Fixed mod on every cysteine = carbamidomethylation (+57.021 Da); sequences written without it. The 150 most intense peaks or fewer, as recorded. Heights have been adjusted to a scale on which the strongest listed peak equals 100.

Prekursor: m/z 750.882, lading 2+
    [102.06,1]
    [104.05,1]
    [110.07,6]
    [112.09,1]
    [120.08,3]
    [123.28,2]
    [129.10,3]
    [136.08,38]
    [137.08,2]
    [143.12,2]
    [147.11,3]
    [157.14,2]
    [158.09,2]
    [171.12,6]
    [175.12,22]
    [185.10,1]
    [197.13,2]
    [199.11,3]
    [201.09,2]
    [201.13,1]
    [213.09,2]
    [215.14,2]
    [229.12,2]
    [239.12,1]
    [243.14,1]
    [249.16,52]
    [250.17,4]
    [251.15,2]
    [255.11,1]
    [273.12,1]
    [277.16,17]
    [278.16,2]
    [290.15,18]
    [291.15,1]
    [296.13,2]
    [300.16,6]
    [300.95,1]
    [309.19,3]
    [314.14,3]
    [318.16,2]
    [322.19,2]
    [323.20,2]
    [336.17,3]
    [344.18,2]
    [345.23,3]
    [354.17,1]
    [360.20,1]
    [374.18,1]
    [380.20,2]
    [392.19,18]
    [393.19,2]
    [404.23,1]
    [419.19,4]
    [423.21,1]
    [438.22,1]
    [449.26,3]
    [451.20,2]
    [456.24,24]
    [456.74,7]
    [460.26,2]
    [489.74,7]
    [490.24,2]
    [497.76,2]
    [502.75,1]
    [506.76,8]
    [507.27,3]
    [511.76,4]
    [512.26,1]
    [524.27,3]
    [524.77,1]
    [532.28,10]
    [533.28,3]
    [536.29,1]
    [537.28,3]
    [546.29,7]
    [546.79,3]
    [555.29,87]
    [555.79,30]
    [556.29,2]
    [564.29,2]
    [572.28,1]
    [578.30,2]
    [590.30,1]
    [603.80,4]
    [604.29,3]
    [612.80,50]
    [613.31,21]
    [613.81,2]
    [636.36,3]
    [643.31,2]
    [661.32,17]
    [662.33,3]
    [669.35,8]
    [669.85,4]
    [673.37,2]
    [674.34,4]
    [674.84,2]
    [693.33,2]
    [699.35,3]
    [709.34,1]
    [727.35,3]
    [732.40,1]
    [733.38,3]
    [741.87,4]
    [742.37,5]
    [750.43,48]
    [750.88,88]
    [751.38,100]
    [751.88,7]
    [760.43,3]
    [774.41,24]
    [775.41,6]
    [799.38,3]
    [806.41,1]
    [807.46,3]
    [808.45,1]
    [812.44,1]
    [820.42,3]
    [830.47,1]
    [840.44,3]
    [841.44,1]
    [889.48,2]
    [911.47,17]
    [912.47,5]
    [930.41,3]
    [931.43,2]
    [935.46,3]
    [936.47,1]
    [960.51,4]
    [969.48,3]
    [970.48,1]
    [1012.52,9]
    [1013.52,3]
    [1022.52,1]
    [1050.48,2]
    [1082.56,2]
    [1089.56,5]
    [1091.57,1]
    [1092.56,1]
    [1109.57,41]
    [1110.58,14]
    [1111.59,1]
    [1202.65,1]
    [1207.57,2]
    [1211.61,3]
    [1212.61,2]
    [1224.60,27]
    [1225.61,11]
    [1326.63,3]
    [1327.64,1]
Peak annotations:
- y1 +R, 175.12
- y2 +D, 290.15
- y3 +E, 419.19
- y4 +L, 532.28
- y5 +E, 661.32
- y6 +L, 774.41
- y7 +H, 911.47
- y7^2, 456.24
- y8 +T, 1012.52
- y8^2, 506.76
- y9 +P, 1109.57
- y9^2, 555.29
- y10 +D, 1224.60
- y10^2, 612.80
- y11^2 +I, 669.35
- b2 +YI, 277.16
- b3 +D, 392.19
- b6 +PTH, 727.35
- b7 +L, 840.44
- b8 +E, 969.48
- b9 +L, 1082.56
- b10 +E, 1211.61
- b11 +D, 1326.63
- y1-NH3, 158.09
- y2-NH3, 273.12
- y5-H2O, 643.31
- y8-H2O^2, 497.76
- y9-H2O, 1091.57
- y9-NH3, 1092.56
- y9-H2O^2, 546.29
- y10-NH3, 1207.57
- y10-H2O^2, 603.80
- b3-H2O, 374.18
- b5-H2O, 572.28
- b6-H2O, 709.34
- a2, 249.16
- a6, 699.35
- a7, 812.44
- parent-H2O^2, 741.87
- parent^2, 750.88
- PT-CO internal, 171.12
- DP-CO internal, 185.10
- PT internal, 199.11
- ID-CO internal, 201.13
- DP internal, 213.09
- LE-CO internal, 215.14
- ID internal, 229.12
- TH internal, 239.12
- LE internal, 243.14
- HL internal, 251.15
- DPT-H2O internal, 296.13
- DPT internal, 314.14
- PTH-H2O internal, 318.16
- PTH internal, 336.17
- HLE internal, 380.20
- PTHL internal, 449.26
- DPTH internal, 451.20
- PTHLE internal, 578.30
- immonium E, 102.06
- immonium H, 110.07
- immonium R-NH3, 112.09
- immonium Y, 136.08
- immonium Y+i, 137.08
- a2+i, 250.17
- b2+i, 278.16
- y2+i, 291.15
- b3+i, 393.19
- y7^2+i, 456.74
- y8^2+i, 507.27
- y4+i, 533.28
- y9-H2O^2+i, 546.79
- y9^2+i, 555.79
- y9^2+2i, 556.29
- y10-H2O^2+i, 604.29
- y10^2+i, 613.31
- y10^2+2i, 613.81
- y5+i, 662.33
- y11^2+i, 669.85
- parent-H2O^2+i, 742.37
- parent^2+i, 751.38
- parent^2+2i, 751.88
- y6+i, 775.41
- b7+i, 841.44
- y7+i, 912.47
- b8+i, 970.48
- y8+i, 1013.52
- y9+i, 1110.58
- y9+2i, 1111.59
- b10+i, 1212.61
- y10+i, 1225.61
- b11+i, 1327.64
First choice: YIDPTHLELEDR
Reliability: very strong, 99%
Modified residues: none
Elemental formula: C66H101N17O23
Theoretical neutral mass: 1499.7256 Da
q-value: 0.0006
Residues whose order the peaks leave open: none

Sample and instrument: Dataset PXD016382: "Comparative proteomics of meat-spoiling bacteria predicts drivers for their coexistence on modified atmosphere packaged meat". Sample conditions: material: bacterial cells; medium: meat simulation medium; time: exponential growth phase. Digestion of the proteins employed trypsin. Instrument: Q Exactive HF-X (fragmentation by HCD).